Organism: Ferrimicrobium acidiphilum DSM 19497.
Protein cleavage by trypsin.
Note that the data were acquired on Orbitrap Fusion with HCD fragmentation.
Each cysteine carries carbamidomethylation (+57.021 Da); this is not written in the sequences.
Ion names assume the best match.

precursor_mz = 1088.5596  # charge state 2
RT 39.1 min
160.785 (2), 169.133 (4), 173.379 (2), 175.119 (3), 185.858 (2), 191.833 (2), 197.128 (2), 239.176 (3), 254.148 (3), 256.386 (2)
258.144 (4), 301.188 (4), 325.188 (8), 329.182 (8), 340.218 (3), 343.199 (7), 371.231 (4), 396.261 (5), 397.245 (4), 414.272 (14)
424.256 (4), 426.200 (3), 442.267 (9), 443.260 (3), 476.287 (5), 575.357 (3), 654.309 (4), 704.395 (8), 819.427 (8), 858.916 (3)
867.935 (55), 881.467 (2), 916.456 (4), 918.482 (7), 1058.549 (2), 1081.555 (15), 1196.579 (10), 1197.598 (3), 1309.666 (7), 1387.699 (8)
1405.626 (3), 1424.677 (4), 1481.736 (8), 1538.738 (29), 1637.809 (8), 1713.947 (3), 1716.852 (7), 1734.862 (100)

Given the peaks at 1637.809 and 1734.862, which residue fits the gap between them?
The gap comes to 97.053. The residue that fits is proline (P), residue mass 97.053.

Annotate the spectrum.
int. VP-CO = 169.13; y1 = 175.12; int. VP = 197.13; int. GVP = 254.15; int. TGV = 258.14; b4-H2O = 325.19; int. ATGV = 329.18; b4 = 343.20; a5 = 414.27; b5-H2O = 424.26; int. PVGGD = 426.20; b5 = 442.27; y4 = 476.29; y5 = 575.36; y6 = 704.40; y7 = 819.43; y16^2+ = 867.94; y8 = 918.48; y9 = 1081.56; y10 = 1196.58; y11 = 1309.67; y12 = 1424.68; y14 = 1538.74; y15 = 1637.81; y16-H2O = 1716.85; y16 = 1734.86

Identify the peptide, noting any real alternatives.
LATGVPVGGDLDYVDEVTLSR
Confidence in the match: 0.99

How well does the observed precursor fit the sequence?
Calc. m/z 1088.5602, error -0.6 ppm.

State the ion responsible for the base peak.
That peak, m/z 1734.862, is y16: the last 16 residues (PVGGDLDYVDEVTLSR), charge 1+.

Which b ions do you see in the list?
b4 and b5.

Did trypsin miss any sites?
Missed cleavages: none.